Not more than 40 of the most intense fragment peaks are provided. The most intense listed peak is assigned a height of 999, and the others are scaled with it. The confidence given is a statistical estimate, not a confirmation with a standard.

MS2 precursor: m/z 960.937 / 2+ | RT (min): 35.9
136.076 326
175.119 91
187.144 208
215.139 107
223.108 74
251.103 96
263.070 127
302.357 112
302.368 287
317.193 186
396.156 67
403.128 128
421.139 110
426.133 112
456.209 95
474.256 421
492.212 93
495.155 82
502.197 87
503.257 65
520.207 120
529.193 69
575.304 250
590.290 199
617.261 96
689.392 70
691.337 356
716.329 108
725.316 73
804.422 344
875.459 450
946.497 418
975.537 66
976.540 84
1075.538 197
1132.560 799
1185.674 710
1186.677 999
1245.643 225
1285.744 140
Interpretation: YSYDM(ox)LGEAALTSADAAR
P(correct): 0.99
Other contenders: none in contention
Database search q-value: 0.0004 | Observed mass: 1919.859 Da | Stretches of unproven order: Y1-S2, Y3-D4, A14-D15
Peak assignments:
175.119 y(1)
317.193 y(3)
503.257 y(5)
590.290 y(6)
691.337 y(7)
804.422 y(8)
875.459 y(9)
946.497 y(10)
1075.538 y(11)
1132.560 y(12)
1245.643 y(13)
251.103 b(2)
529.193 b(4)
396.156 b(3)-H2O
725.316 b(6)-CH4SO
223.108 a(2)
187.144 int(LT-CO)
215.139 int(LT)
263.070 int(DM(ox))
426.133 int(YDM(ox))
136.076 Imm-Y

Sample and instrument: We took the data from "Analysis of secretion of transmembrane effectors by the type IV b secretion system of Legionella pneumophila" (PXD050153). In terms of species, the sample is from Legionella pneumophila. Proteins were proteolysed with trypsin. Mass spectrometer Q Exactive, fragmentation HCD.